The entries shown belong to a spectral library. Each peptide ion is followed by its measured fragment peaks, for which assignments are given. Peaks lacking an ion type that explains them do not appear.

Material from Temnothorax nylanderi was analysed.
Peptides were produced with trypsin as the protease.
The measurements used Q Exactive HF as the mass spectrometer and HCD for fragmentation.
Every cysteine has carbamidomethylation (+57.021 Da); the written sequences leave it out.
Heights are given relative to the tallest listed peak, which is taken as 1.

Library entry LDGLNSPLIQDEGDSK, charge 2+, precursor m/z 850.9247
1101.535 = 1.00 = y10
286.141 = 0.66 = b3
1188.586 = 0.41 = y11
650.259 = 0.30 = y6
234.145 = 0.29 = y2
1302.610 = 0.27 = y12
778.330 = 0.27 = y7
891.406 = 0.26 = y8
761.302 = 0.23 = y7-NH3
229.117 = 0.20 = b2
535.240 = 0.15 = y5
551.278 = 0.15 = y10²⁺
201.123 = 0.14 = a2
How sure: 0.99